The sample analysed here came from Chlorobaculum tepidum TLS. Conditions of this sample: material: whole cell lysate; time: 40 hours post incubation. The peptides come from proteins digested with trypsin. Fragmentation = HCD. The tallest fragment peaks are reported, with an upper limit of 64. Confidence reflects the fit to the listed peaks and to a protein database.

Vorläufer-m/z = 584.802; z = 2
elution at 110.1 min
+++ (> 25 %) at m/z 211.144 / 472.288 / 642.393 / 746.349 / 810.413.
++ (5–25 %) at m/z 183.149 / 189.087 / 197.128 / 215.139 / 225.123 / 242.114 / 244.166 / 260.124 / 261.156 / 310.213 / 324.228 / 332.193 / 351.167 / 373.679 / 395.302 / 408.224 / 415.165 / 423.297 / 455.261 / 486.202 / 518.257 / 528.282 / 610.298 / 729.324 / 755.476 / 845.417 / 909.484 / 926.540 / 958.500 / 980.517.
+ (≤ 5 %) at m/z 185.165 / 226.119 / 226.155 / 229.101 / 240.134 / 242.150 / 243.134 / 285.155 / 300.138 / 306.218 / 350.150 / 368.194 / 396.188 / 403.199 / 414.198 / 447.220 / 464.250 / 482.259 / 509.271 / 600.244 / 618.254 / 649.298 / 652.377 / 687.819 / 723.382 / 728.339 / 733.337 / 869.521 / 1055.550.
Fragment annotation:
m/z 189.087: b2
m/z 242.114: b3-H2O
m/z 260.124: b3
m/z 261.156: y2
m/z 408.224: y3
m/z 610.298: y4
m/z 723.382: y5
m/z 810.413: y6
m/z 909.484: y7
m/z 980.517: y8
Best hit: STAVSLW[+15.9949]FNK, fairly confident, 90%
Modified residues: oxidation on W7
Chemical formula: C54H81N13O16
Explained intensity: 18%
Bond coverage: 7 of 9
Source protein: Uncharacterized protein (CT0291, Q8KFN1)
Stretches of unproven order: S1-T2, N9-K10